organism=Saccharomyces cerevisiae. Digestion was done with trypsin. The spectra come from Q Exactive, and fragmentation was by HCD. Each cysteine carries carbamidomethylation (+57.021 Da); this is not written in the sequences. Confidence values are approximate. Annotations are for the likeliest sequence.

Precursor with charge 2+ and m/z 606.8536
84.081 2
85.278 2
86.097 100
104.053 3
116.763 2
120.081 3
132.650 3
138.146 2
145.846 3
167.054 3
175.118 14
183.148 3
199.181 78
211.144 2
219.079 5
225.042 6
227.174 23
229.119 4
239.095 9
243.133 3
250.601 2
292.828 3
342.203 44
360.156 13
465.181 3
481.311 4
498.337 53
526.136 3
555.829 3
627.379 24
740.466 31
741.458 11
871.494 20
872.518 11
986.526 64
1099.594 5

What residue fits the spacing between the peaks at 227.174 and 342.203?
Gap 115.029: aspartate (D), residue mass 115.027.

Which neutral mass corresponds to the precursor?
1211.693 Da [(m/z − 1.00728) × 2].

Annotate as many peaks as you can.
175.118	y1
498.337	y4
627.379	y5
740.466	y6
871.494	y7
986.526	y8
227.174	b2
342.203	b3
481.311	y4-NH3
199.181	a2
183.148	int PL-CO
211.144	int PL
229.119	int LD
243.133	int LE
360.156	int LDM
86.097	immonium L/I
104.053	immonium M

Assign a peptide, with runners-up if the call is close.
#1 LLDMLEPLLR | almost certain

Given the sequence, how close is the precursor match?
Calc. m/z 606.8547, error -1.8 ppm.